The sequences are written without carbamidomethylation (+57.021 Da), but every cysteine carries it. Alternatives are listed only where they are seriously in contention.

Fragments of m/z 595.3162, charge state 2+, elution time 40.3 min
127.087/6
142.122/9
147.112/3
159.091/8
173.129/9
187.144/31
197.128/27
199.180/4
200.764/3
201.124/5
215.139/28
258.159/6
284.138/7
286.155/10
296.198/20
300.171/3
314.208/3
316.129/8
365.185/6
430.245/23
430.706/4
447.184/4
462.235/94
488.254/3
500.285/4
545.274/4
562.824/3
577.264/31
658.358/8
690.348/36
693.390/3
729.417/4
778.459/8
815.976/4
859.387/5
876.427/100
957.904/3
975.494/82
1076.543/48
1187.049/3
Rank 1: ITVWLDPW[Dioxidation]K - probable, 90%
PTMs: dioxidation on W8
Matched intensity: 84%
Species: Ferrimicrobium acidiphilum
Order not fixed by the main ion series: none
What each peak is: y6 = 876.427, y3 = 462.235, y7 = 975.494, y8 = 1076.543, y5 = 690.348, y4 = 577.264, a2 = 187.144, b2 = 215.139, b2-H2O = 197.128, b3-H2O = 296.198, internal VW = 286.155, internal TV-CO = 173.129, internal PW[Dioxidation] = 316.129, Imm-W = 159.091, y2 = 365.185, internal VW-CO = 258.159, internal TV = 201.124, b4 = 500.285, internal WL = 300.171, y7++ = 488.254, y1 = 147.112, b3 = 314.208

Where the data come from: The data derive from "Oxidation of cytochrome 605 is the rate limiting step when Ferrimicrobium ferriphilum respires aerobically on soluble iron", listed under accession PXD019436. The specimen is from Ferrimicrobium acidiphilum DSM 19497. The study asks which respiratory proteins let the acidophilic actinobacterium Ferrimicrobium acidiphilum oxidise extracellular ferrous iron, combining in situ absorbance kinetics on intact cells with genomic and proteomic analysis. For the proteome, a single cell pellet was digested and fractionated offline into 12 fractions, each analysed by LC-MS/MS. The proteins had been digested by trypsin. Tandem mass spectra were obtained on Orbitrap Fusion by means of HCD fragmentation.